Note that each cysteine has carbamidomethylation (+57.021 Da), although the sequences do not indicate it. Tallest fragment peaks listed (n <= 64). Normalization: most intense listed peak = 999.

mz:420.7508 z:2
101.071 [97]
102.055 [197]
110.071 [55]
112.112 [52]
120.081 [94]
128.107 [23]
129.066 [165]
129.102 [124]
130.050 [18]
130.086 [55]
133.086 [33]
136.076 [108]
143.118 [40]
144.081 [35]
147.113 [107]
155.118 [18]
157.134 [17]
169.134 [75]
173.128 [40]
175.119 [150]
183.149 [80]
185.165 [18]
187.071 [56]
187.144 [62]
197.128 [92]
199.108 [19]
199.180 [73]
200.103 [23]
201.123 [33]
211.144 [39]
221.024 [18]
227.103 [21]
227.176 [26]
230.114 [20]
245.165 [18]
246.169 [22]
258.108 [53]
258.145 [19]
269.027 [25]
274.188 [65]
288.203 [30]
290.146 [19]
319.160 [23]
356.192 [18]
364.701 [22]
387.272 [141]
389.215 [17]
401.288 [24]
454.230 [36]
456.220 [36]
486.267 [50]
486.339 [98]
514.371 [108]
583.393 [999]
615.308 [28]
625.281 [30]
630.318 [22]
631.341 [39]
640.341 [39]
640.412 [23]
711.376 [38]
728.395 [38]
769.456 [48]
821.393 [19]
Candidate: AGEPVIVR
Confidence in the match: 99%
Elemental formula: C37H65N11O11
Theoretical neutral mass: 839.4865 Da
Precursor error: +0.6 ppm
Backbone bonds with an ion: 7 of 7
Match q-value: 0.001
Residues the ladder does not order: none
Assigned peaks: 101.071 = a2, 102.055 = imm(E), 129.066 = b2, 169.134 = internal-PV-28, 175.119 = y1, 187.071 = internal-GE, 197.128 = internal-PV, 199.108 = internal-EP-28, 227.103 = internal-EP, 230.114 = a3, 258.108 = b3, 274.188 = y2, 387.272 = y3, 454.230 = b5, 486.339 = y4, 583.393 = y5, 769.456 = y7

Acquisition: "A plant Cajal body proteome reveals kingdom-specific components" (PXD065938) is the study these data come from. Taxon: Nicotiana benthamiana. Peptides were produced with trypsin as the protease. Processing: isotope clusters collapsed and converted to charge 1; other peaks left as measured.